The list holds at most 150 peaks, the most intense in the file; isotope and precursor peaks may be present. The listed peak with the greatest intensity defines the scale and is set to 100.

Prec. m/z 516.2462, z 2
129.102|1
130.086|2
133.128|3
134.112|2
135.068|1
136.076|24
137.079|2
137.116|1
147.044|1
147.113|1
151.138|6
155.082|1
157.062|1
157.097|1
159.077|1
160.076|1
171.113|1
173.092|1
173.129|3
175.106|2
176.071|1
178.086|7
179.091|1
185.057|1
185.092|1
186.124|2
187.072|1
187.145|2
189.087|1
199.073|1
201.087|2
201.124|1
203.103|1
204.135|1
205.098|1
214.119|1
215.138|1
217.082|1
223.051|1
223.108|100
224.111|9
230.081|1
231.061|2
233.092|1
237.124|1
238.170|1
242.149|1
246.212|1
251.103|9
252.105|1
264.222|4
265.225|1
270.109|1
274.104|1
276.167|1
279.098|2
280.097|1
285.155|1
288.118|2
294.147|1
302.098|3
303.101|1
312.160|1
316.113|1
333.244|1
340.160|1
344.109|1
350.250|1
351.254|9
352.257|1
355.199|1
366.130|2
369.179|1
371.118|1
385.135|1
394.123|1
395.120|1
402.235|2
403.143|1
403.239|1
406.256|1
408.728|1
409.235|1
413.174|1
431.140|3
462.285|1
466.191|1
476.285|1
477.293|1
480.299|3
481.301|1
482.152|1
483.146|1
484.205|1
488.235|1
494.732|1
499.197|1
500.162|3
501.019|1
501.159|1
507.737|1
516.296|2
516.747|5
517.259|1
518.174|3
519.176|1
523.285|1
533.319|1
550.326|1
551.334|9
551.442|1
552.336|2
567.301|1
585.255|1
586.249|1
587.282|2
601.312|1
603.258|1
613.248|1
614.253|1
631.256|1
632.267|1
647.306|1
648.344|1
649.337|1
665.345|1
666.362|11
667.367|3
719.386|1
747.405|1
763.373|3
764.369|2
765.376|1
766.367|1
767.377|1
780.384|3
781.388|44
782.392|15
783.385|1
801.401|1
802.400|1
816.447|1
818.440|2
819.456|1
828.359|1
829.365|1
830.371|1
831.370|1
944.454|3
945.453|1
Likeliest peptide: SYDDAESLK(+4)
Estimated probability: 99%
Mods: a SILAC label on K9
Precursor error: +2.1 ppm
Share of listed intensity explained: 76%
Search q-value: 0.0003
From protein: DNA topoisomerase 2-beta (TOP2B, Q02880)
Protein positions: 542-550
Neutral mass: 1030.478 Da
Residues the ladder does not order: none
Peak annotations: 133.128 [y1-18], 134.112 [y1-17], 136.076 [imm Y], 137.079 [imm Y isotope], 151.138 [y1], 159.077 [int(DA-28)], 173.092 [int(AE-28)], 173.129 [int(SL-28)], 187.072 [int(DA)], 189.087 [int(ES-28)], 199.073 [int(ES-18)], 201.087 [int(AE)], 201.124 [int(SL)], 217.082 [int(ES)], 223.108 [a2], 224.111 [a2 isotope], 231.061 [int(DD)], 233.092 [b2-18], 246.212 [y2-18], 251.103 [b2], 252.105 [b2 isotope], 264.222 [y2], 265.225 [y2 isotope], 270.109 [int(AES-18)], 279.098 [int(YD)], 288.118 [int(AES)], 302.098 [int(DDA)], 303.101 [int(DDA) isotope], 316.113 [int(DAE)], 333.244 [y3-18], 351.254 [y3], 352.257 [y3 isotope], 366.130 [b3], 394.123 [int(YDD)], 403.143 [int(DAES)], 431.140 [int(DDAE)], 462.285 [y4-18], 480.299 [y4], 481.301 [y4 isotope], 507.737 [precursor-17^2], 533.319 [y5-18], 551.334 [y5], 552.336 [y5 isotope], 648.344 [y6-18], 649.337 [y6-17], 666.362 [y6], 667.367 [y6 isotope], 763.373 [y7-18], 781.388 [y7], 782.392 [y7 isotope], 944.454 [y8], 945.453 [y8 isotope]

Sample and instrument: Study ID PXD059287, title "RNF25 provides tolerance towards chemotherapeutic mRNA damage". In terms of species, the sample is from Homo sapiens. SILAC HAP1 lysates (RIPA, 500 mM NaCl, sonication) pooled 1:1:1, acetone precipitated, trypsin digested; diGly antibody or TiO2 enrichment, SCX fractionation, StageTips; nanoLC C18 55 cm, DDA top15 HCD on Orbitrap. The sample: strain: HAP1; material: cells; dose: 5 µM; time: 4 hours; extract: diGly (ubiquitin remnant) peptide enrichment. The proteins underwent trypsin digestion. The fragmentation method was HCD, and the measurements were made on Q Exactive Plus.